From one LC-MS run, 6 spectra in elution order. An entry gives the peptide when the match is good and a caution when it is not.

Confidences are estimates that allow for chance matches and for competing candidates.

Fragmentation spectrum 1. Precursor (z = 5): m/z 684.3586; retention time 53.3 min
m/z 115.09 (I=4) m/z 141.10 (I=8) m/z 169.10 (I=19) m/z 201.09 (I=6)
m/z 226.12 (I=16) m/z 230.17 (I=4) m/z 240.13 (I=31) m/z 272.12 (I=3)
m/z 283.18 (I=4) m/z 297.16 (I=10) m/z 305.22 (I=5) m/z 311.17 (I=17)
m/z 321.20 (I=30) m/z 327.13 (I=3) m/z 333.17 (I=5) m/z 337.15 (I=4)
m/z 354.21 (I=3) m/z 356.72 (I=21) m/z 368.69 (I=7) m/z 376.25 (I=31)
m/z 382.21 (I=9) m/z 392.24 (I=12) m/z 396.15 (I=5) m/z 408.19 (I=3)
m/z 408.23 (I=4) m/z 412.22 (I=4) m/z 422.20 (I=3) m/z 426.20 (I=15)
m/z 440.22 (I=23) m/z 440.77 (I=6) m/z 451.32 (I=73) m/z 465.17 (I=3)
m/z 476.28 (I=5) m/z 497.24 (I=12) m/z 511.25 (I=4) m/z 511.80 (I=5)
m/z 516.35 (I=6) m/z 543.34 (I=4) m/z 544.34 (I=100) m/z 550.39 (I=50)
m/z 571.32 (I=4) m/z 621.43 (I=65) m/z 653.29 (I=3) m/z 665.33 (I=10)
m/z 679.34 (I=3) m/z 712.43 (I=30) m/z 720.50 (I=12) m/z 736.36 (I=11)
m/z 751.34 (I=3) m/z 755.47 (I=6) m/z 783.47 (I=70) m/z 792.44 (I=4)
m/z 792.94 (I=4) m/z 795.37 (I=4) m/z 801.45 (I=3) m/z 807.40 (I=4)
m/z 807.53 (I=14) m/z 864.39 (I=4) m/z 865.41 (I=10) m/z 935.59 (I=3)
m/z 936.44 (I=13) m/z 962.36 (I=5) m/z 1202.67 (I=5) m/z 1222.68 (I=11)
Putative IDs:
1. (tmtpro)-APAPAAPAAAEPQAEAPAAAAS(ph)SEQSVAVK(tmtpro) | possible, 50%
2. (tmtpro)-APAPAAPAAAEPQAEAPAAAASS(ph)EQSVAVK(tmtpro) | possible, 40%
Same sequence; the site is what is uncertain.
Assigned peaks, taking the likeliest candidate:
141.10	internal-PA-CO
169.10	internal-PA
201.09	internal-AE
226.12	internal-PQ
240.13	internal-APA
272.12	internal-AAE
297.16	internal-PQA
305.22	cleaved tag
311.17	internal-APAA
376.25	b(1)
382.21	internal-PAAAA
408.23	internal-PAPAA
426.20	internal-AEPQ
440.22	internal-PAAAE
451.32	y(1)
497.24	internal-PQAEA
516.35	a(3)
544.34	b(3)
550.39	y(2)
621.43	y(3)
712.43	b(5)
720.50	y(4)
755.47	a(6)
783.47	b(6)
801.45	y(14)-H3PO4++
807.53	y(5)
935.59	y(6)
1222.68	b(11)

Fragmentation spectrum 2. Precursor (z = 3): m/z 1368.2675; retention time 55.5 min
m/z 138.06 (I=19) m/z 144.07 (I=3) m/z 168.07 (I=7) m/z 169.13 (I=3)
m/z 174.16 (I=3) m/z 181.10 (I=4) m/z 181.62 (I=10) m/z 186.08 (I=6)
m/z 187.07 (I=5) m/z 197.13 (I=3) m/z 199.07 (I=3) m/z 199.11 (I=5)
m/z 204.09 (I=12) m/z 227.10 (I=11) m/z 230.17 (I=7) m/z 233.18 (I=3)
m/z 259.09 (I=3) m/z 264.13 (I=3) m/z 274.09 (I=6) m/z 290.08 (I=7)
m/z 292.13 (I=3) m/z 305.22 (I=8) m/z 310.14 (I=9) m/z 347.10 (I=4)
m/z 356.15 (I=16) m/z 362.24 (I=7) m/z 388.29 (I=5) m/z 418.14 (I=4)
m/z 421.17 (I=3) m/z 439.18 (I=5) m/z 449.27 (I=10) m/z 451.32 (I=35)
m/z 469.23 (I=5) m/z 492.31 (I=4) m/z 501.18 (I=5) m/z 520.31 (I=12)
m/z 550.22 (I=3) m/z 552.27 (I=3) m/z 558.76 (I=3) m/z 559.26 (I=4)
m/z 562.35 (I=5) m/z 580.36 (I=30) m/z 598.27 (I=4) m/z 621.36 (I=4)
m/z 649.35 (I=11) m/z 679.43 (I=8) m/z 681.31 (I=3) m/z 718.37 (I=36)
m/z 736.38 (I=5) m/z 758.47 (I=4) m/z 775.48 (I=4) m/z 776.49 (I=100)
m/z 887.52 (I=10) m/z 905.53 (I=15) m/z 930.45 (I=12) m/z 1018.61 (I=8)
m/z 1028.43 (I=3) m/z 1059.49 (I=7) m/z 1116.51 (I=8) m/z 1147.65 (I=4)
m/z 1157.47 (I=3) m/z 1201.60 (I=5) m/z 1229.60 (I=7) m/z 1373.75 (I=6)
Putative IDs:
1. (tmtpro)-GSAES(ph)PDEGITTTEGEGEC(cam)EQT(ph)PEELEPVEK(tmtpro) | likely, 70%
2. (tmtpro)-GSAES(ph)PDEGITT(ph)TEGEGEC(cam)EQTPEELEPVEK(tmtpro) | unlikely, 10%
3. (tmtpro)-GSAES(ph)PDEGITTT(ph)EGEGEC(cam)EQTPEELEPVEK(tmtpro) | unlikely, 10%
4. (tmtpro)-GSAES(ph)PDEGIT(ph)TTEGEGEC(cam)EQTPEELEPVEK(tmtpro) | unlikely, 10%
Same sequence; the site is what is uncertain.
Assigned peaks, taking the likeliest candidate:
169.13	internal-PV-CO
187.07	internal-EG
197.13	internal-PV
199.11	internal-PE-CO
227.10	internal-PE
259.09	internal-EE
290.08	internal-EC(cam)
305.22	cleaved tag
347.10	internal-GEC(cam)
356.15	internal-PEE
362.24	b(1)
418.14	internal-C(cam)EQ
449.27	b(2)
451.32	y(1)
469.23	internal-PEEL
492.31	a(3)
520.31	b(3)
562.35	y(2)-H2O
580.36	y(2)
598.27	internal-PEELE
621.36	a(4)
649.35	b(4)
679.43	y(3)
718.37	b(5)-H3PO4
758.47	y(4)-H2O
776.49	y(4)
887.52	y(5)-H2O
905.53	y(5)
930.45	b(7)-H3PO4
1018.61	y(6)
1028.43	b(7)
1059.49	b(8)-H3PO4
1116.51	b(9)-H3PO4
1147.65	y(7)
1157.47	b(8)
1229.60	b(10)-H3PO4
1373.75	y(9)

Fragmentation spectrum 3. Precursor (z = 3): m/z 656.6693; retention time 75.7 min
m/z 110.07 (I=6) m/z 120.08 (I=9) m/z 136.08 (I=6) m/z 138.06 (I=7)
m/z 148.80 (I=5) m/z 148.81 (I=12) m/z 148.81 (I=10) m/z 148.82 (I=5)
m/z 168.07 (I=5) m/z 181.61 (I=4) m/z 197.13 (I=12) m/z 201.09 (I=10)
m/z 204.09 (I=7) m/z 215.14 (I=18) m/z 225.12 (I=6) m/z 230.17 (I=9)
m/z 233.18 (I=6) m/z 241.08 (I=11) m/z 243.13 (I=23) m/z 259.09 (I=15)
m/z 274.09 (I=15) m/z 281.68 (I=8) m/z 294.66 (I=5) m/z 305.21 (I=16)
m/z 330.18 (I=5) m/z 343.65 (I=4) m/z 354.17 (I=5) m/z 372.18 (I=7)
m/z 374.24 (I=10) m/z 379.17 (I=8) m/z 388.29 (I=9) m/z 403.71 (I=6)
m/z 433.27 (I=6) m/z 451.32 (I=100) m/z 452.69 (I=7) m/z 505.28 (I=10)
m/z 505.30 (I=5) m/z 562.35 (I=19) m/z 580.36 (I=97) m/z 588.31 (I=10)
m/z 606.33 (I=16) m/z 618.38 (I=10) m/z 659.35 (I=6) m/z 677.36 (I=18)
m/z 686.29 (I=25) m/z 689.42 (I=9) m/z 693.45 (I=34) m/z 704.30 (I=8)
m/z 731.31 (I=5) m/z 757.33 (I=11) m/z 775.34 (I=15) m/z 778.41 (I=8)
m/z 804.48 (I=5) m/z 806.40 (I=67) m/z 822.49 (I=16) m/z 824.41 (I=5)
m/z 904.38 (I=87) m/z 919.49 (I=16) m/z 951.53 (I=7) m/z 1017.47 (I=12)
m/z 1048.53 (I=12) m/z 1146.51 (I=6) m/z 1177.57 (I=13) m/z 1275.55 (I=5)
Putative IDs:
1. (tmtpro)-S(ph)MTAELEELEK(tmtpro) | confident, 99%
Assigned peaks:
201.09	internal-AE
215.14	internal-EL-CO
225.12	internal-EL-H2O
241.08	internal-EE-H2O
243.13	internal-EL
259.09	internal-EE
281.68	y(2)-H2O++
305.21	cleaved tag
354.17	internal-ELE-H2O
372.18	internal-ELE
451.32	y(1)
505.28	b(2)-H3PO4
562.35	y(2)-H2O
580.36	y(2)
606.33	b(3)-H3PO4
677.36	b(4)-H3PO4
686.29	b(3)-H2O
693.45	y(3)
704.30	b(3)
757.33	b(4)-H2O
775.34	b(4)
804.48	y(4)-H2O
806.40	b(5)-H3PO4
822.49	y(4)
904.38	b(5)
919.49	b(6)-H3PO4
951.53	y(5)
1017.47	b(6)
1048.53	b(7)-H3PO4
1146.51	b(7)
1177.57	b(8)-H3PO4
1275.55	b(8)

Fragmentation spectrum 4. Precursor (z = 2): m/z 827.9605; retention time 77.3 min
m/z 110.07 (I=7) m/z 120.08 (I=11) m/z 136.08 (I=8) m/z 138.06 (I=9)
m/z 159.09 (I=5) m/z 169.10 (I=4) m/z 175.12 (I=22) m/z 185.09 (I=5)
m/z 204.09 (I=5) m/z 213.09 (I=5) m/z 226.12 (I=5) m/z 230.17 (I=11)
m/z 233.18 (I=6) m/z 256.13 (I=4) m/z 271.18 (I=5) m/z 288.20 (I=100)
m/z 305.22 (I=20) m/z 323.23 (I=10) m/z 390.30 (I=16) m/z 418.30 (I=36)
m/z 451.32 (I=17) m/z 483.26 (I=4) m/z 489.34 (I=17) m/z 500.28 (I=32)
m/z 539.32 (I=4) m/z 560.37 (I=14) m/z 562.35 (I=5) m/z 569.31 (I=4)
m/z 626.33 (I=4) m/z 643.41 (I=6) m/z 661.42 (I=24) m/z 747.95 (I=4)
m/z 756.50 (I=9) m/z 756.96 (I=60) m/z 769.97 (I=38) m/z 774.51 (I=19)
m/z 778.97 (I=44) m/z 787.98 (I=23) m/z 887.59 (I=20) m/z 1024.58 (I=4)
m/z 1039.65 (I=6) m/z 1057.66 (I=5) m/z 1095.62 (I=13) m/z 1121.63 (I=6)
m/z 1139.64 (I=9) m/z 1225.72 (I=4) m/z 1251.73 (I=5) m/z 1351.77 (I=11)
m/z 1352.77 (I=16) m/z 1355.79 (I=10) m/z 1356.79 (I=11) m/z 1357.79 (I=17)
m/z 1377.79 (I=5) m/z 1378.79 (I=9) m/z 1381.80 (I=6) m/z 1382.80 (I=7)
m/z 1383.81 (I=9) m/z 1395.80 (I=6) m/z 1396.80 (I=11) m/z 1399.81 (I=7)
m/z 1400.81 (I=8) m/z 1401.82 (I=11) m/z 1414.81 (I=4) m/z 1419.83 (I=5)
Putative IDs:
1. (tmtpro)-IAATILTS(ph)PDLR | probable, 95%
Assigned peaks:
175.12	y(1)
185.09	internal-PD-CO
213.09	internal-PD
271.18	y(2)-NH3
288.20	y(2)
305.22	cleaved tag
390.30	a(1)
418.30	b(1)
483.26	y(4)-NH3
489.34	b(2)
500.28	y(4)
560.37	b(3)
569.31	y(5)-H3PO4
643.41	b(4)-H2O
661.42	b(4)
756.50	b(5)-H2O
774.51	b(5)
778.97	precursor-H3PO4++
887.59	b(6)
1057.66	b(8)-H3PO4
1139.64	y(11)-H3PO4

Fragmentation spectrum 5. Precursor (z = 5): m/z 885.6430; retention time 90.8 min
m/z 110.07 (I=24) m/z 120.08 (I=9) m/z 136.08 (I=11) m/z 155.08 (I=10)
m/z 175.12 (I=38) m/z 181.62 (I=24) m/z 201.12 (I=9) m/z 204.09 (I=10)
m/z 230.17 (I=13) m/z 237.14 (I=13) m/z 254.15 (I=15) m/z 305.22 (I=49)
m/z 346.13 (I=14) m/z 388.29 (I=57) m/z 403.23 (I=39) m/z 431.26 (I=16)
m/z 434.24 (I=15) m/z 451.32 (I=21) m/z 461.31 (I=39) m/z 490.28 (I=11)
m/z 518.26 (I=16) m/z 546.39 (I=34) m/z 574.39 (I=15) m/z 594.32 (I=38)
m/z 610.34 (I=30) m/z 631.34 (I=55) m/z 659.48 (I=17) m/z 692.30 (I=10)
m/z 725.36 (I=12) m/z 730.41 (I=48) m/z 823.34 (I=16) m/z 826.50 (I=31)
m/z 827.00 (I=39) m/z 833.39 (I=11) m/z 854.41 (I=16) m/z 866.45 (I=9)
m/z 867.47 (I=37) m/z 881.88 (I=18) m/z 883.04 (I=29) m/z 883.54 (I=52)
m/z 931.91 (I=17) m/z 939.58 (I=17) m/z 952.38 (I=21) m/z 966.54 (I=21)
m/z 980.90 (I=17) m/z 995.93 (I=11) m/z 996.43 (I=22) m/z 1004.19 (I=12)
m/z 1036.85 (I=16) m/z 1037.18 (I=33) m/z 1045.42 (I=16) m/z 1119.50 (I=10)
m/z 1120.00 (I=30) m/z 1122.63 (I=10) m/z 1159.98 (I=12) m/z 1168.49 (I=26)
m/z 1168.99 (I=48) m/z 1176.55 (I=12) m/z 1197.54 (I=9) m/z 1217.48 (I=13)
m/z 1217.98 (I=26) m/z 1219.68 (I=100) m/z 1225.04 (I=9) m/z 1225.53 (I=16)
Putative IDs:
1. (tmtpro)-GS(ph)YMEVEDNRS(ph)QVETEDLILK(tmtpro)PGVVHVIDIDR | probable, 95%
Assigned peaks:
110.07	imm(H)
136.08	imm(Y)
155.08	internal-PG
175.12	y(1)
237.14	internal-VH
254.15	internal-PGV
305.22	cleaved tag
346.13	internal-TED
403.23	y(3)
431.26	b(2)-H3PO4
434.24	y(7)++
490.28	internal-PGVVH
518.26	y(4)
546.39	internal-LK(tmtpro)
594.32	b(3)-H3PO4
610.34	y(11)++
631.34	y(5)
659.48	internal-ILK(tmtpro)
692.30	b(3)
725.36	b(4)-H3PO4
730.41	y(6)
823.34	b(4)
826.50	y(12)++
827.00	y(12)++ iso1
854.41	b(5)-H3PO4
867.47	y(7)
881.88	b(12)-H3PO4++
883.04	y(13)++
883.54	y(13)++ iso1
939.58	y(14)++
952.38	b(5)
966.54	y(8)
995.93	b(14)-H3PO4++
996.43	b(14)-H3PO4++ iso1
1122.63	y(10)
1168.49	b(17)-H3PO4++
1168.99	b(17)-H3PO4++ iso1
1197.54	b(8)-H3PO4
1217.48	b(17)++
1217.98	b(17)++ iso1
1219.68	y(11)
1225.04	b(18)-H3PO4++
1225.53	b(18)-H3PO4++ iso1

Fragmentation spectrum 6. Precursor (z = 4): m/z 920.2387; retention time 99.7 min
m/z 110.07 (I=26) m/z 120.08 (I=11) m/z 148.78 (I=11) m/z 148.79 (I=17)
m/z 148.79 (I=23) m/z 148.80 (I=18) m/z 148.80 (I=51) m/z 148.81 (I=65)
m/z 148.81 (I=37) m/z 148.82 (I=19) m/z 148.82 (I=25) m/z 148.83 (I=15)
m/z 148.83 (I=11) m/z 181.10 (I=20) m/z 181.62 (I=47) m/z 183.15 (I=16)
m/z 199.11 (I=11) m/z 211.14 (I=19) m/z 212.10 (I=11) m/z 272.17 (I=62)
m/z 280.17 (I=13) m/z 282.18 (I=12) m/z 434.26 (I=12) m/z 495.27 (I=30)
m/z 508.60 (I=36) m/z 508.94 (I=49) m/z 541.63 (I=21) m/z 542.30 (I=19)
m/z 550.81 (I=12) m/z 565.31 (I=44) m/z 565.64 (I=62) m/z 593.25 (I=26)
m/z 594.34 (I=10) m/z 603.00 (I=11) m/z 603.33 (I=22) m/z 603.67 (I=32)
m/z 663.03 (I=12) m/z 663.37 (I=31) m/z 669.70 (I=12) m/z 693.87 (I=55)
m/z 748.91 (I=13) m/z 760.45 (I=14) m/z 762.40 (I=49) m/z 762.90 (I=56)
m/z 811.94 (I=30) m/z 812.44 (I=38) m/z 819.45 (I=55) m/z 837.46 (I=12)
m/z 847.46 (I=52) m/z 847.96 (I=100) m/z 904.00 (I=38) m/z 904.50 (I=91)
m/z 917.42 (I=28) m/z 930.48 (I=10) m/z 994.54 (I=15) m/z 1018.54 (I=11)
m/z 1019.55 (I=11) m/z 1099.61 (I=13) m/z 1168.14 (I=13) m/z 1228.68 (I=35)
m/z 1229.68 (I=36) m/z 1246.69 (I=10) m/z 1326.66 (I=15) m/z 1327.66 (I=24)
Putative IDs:
1. (tmtpro)-ELPSRPDGVMHVALPTVFTPLAQPNLPGS(ph)PR | probable, 90%
Assigned peaks:
110.07	imm(H)
120.08	imm(F)
272.17	y(2)
282.18	internal-ALP
434.26	b(1)
495.27	y(5)-H3PO4
508.60	b(11)+++
508.94	b(11)+++ iso1
541.63	b(12)+++
565.31	b(13)+++
565.64	b(13)+++ iso1
593.25	y(5)
603.00	b(14)+++
603.33	b(14)+++ iso1
603.67	b(14)+++ iso2
693.87	b(10)++
762.40	b(11)++
762.90	b(11)++ iso1
811.94	b(12)++
812.44	b(12)++ iso1
819.45	y(8)-H3PO4
847.46	b(13)++
847.96	b(13)++ iso1
904.00	b(14)++
917.42	y(8)
1018.54	y(10)-H3PO4
1019.55	y(10)-H3PO4 iso1
1099.61	b(7)
1228.68	y(12)-H3PO4
1229.68	y(12)-H3PO4 iso1
1326.66	y(12)
1327.66	y(12) iso1

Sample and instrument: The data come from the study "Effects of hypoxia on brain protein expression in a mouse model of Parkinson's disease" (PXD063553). The specimen is from Mus musculus. Conditions of this sample: strain: C57BL/6J; material: substantia nigra; extract: phosphopeptide enrichment (Fe-NTA); method: TMTpro multiplex, Orbitrap LC-MS/MS; mixed conditions: alpha-synuclein monomer or preformed fibril injection, normoxia (21% oxygen) or hypoxia (11% oxygen). The enzyme used for digestion was trypsin. Tandem mass spectra were obtained by HCD.